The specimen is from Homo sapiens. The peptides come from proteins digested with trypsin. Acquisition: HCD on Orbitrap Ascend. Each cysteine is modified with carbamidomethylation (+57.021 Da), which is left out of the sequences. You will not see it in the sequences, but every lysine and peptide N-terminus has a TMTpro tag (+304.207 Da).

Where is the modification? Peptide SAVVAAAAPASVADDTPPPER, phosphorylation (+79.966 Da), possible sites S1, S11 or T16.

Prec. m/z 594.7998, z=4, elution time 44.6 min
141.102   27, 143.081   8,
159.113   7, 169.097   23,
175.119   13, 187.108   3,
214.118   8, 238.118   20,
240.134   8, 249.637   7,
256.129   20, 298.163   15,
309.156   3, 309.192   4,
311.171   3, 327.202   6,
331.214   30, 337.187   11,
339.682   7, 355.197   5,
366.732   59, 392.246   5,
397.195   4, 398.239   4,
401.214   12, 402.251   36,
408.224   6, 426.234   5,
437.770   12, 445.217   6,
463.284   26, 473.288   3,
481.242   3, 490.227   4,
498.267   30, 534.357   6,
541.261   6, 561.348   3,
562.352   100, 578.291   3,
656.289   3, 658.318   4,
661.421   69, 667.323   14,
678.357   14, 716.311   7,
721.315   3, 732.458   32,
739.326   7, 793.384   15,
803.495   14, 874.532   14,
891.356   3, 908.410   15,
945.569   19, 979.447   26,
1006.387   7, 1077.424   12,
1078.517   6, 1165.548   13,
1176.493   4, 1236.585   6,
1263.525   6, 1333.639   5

Placement on T16 fits y8+ at 1006.387, y9+ at 1077.424 and y10+ at 1176.493; placement on S11 does not. b3+ at 562.352, b4+ at 661.421 and b5+ at 732.458 will fit T16 but will not fit S1. SAVVAAAAPASVADDT[+79.9663]PPPER, modified at T16.

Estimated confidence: 0.99
What each peak is: 141.10 (internal AP-CO) | 143.08 (internal AA) | 159.11 (internal SV-CO) | 169.10 (internal AP) | 175.12 (y1+) | 187.11 (internal SV) | 214.12 (internal AAA) | 238.12 (internal PAS-H2O) | 240.13 (internal AAP) | 249.64 (y4++) | 256.13 (internal PAS) | 298.16 (y5++) | 311.17 (internal AAAP) | 339.68 (y6-H3PO4++) | 355.20 (internal PASV) | 392.25 (b1+) | 397.20 (y7-H3PO4++) | 401.21 (y3+) | 426.23 (internal PASVA) | 463.28 (b2+) | 481.24 (y4-NH3+) | 490.23 (y9-H3PO4++) | 498.27 (y4+) | 534.36 (a3+) | 541.26 (internal PASVAD) | 562.35 (b3+) | 578.29 (y5-NH3+) | 661.42 (b4+) | 667.32 (y13-H3PO4++) | 678.36 (y6-H3PO4+) | 716.31 (y13++) | 732.46 (b5+) | 793.38 (y7-H3PO4+) | 803.50 (b6+) | 874.53 (b7+) | 891.36 (y7+) | 908.41 (y8-H3PO4+) | 945.57 (b8+) | 979.45 (y9-H3PO4+) | 1006.39 (y8+) | 1077.42 (y9+) | 1078.52 (y10-H3PO4+) | 1165.55 (y11-H3PO4+) | 1176.49 (y10+) | 1236.59 (y12-H3PO4+) | 1263.53 (y11+) | 1333.64 (y13-H3PO4+)